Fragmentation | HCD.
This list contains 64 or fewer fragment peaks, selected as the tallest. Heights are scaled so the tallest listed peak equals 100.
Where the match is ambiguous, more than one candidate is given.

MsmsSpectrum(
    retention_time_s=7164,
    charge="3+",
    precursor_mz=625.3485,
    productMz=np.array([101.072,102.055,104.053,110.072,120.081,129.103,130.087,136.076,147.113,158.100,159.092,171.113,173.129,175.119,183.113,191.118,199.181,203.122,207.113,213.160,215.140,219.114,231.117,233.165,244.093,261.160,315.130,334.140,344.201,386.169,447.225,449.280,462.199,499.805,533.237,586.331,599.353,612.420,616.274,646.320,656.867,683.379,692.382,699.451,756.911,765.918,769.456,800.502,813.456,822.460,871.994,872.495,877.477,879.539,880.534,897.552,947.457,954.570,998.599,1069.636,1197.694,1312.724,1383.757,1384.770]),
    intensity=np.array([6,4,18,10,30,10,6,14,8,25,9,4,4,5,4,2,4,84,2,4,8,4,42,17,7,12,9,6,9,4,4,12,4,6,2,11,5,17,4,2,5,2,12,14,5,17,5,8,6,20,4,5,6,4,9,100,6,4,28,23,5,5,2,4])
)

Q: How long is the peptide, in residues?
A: Length: 17 residues.

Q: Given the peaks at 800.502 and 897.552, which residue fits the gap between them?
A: The difference is 97.050, which corresponds to proline (P), residue mass 97.053.

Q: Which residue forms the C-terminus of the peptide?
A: Lysine, symbol K.

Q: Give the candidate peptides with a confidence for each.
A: MVLFADQATPTSPIRVK
Conf.: 99%

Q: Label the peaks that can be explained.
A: y1 at 147.113, y5 at 612.420, y6 at 699.451, y7 at 800.502, y8 at 897.552, y8++ at 449.280, y9 at 998.599, y9++ at 499.805, y10 at 1069.636, y11 at 1197.694, y11++ at 599.353, y12 at 1312.724, y12++ at 656.867, y13 at 1383.757, y13++ at 692.382, y14++ at 765.918, y15++ at 822.460, y16++ at 871.994, b2 at 231.117, b3 at 344.201, y1-H2O at 129.103, y1-NH3 at 130.087, y8-H2O at 879.539, y8-NH3 at 880.534, y13-H2O++ at 683.379, y14-H2O++ at 756.911, y15-H2O++ at 813.456, a2 at 203.122, internal FA-CO at 191.118, internal VL at 213.160, internal FA at 219.114, internal LF-CO at 233.165, internal DQ at 244.093, internal LF at 261.160, internal ADQ at 315.130, internal FAD at 334.140, internal ADQA at 386.169, internal LFAD at 447.225, internal FADQ at 462.199, immonium Q at 101.072, immonium M at 104.053, immonium F at 120.081, y16++ iso1 at 872.495, y13 iso1 at 1384.770

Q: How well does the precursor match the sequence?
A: The calculated m/z is 625.3450, so the error is +5.6 ppm.

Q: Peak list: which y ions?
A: y1, y5, y6, y7, y8, y9, y10, y11, y12, y13, y14, y15 and y16.

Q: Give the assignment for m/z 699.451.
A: The ion y6 gives the peak at m/z 699.451; it corresponds to the last 6 residues (SPIRVK), charge 1+.